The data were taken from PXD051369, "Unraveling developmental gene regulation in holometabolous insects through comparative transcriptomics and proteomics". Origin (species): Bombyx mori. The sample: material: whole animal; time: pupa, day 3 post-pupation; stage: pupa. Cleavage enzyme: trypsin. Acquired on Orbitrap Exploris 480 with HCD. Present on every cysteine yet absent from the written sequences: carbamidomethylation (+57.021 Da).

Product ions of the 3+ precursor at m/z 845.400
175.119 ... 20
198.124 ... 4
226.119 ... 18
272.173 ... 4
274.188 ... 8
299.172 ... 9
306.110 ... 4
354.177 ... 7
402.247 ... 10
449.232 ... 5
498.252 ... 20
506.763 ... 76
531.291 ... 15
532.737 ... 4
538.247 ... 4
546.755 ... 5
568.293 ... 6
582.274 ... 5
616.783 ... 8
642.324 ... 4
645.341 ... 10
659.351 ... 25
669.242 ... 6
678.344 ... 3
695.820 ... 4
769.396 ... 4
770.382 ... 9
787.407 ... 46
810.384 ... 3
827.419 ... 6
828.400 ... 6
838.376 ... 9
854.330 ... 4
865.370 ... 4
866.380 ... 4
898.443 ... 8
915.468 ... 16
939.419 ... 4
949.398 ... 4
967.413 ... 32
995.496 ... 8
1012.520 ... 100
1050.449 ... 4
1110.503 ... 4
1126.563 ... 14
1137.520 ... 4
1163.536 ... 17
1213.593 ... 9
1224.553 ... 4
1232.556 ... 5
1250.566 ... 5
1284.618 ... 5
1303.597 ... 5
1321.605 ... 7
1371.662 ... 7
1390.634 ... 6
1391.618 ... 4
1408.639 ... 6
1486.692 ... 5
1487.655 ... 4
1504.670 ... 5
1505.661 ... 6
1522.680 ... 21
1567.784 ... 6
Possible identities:
#1 LGQTADDHEPVSASNPQQQEQVR, probability 0.99
PTMs: none | Share of listed intensity explained: 86% | Bonds covered: 16 of 22 | Observed mass: 2533.178 Da | Residues whose order the peaks leave open: L1-Q3, T4-H8
Marked peaks: 175.12 [y(1)]; 274.19 [y(2)]; 402.25 [y(3)]; 531.29 [y(4)]; 659.35 [y(5)]; 787.41 [y(6)]; 915.47 [y(7)]; 1012.52 [y(8)]; 506.76 [y(8)++]; 1126.56 [y(9)]; 1213.59 [y(10)]; 1371.66 [y(12)]; 1567.78 [y(14)]; 299.17 [b(3)]; 838.38 [b(8)]; 967.41 [b(9)]; 532.74 [b(10)++]; 1163.54 [b(11)]; 582.27 [b(11)++]; 1250.57 [b(12)]; 1321.61 [b(13)]; 1408.64 [b(14)]; 1522.68 [b(15)]; 642.32 [y(5)-NH3]; 769.40 [y(6)-H2O]; 770.38 [y(6)-NH3]; 898.44 [y(7)-NH3]; 449.23 [y(7)-H2O++]; 995.50 [y(8)-NH3]; 498.25 [y(8)-NH3++]; 949.40 [b(9)-H2O]; 1232.56 [b(12)-H2O]; 616.78 [b(12)-H2O++]; 1303.60 [b(13)-H2O]; 1390.63 [b(14)-H2O]; 1391.62 [b(14)-NH3]; 695.82 [b(14)-H2O++]; 1504.67 [b(15)-H2O]; 1505.66 [b(15)-NH3]; 939.42 [a(9)]; 198.12 [internal-PQ-CO]; 226.12 [internal-PQ]; 354.18 [internal-PQQ]